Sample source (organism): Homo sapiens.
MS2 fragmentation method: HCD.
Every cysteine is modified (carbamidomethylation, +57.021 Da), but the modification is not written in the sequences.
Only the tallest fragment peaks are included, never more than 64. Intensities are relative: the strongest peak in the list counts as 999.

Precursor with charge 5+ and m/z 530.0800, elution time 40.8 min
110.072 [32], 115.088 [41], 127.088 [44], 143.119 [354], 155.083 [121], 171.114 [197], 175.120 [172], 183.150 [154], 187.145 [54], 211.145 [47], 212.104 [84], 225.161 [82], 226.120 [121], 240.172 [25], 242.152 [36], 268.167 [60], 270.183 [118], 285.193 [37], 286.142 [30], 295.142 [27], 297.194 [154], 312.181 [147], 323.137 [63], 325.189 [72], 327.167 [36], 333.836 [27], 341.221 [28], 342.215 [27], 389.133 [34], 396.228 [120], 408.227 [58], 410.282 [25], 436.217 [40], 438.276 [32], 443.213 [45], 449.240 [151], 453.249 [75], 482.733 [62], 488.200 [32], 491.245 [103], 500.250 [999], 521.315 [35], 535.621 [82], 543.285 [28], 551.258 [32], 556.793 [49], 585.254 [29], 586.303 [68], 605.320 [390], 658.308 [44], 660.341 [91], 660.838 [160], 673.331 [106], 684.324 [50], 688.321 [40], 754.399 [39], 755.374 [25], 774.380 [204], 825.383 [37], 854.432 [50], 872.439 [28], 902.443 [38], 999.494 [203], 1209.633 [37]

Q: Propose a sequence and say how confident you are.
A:
1. GLVADSN[+0.9840]LTLGPGLQPLPQTSHHHR (strong, 90%)

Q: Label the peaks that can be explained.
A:
imm H: 110.072
internal GP-28: 127.088
a2: 143.119
internal GP: 155.083
b2: 171.114
y1: 175.120
internal PL-28: 183.150
internal PL: 211.145
internal GPG: 212.104
internal QP: 226.120
internal LQ: 242.152
internal LGP: 268.167
b3: 270.183
internal VAD: 286.142
y2: 312.181
internal LGPG: 325.189
internal PQT: 327.167
y8^3: 333.836
b4: 341.221
internal ADSN[+0.9840]: 389.133
internal PGLQ: 396.228
y7-17^2: 443.213
y3: 449.240
y8-18^2: 491.245
y8^2: 500.250
y14^3: 535.621
b6: 543.285
internal PQTSH: 551.258
y9^2: 556.793
y4: 586.303
y10^2: 605.320
b7: 658.308
y11-18^2: 660.341
y11-17^2: 660.838
y5: 673.331
internal PQTSHH: 688.321
y13^2: 754.399
y6: 774.380
b9-18: 854.432
b9: 872.439
y7: 902.443
y8: 999.494
y10: 1209.633

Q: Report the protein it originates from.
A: Insulin-like 3 (INSL3, P51460), residues 78 to 102.

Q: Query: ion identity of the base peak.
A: The m/z 500.250 peak is y8^2, meaning the last 8 residues (PQTSHHHR), charge 2+.

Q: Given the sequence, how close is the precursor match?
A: Against the calculated m/z of 530.0808, the error is -1.4 ppm.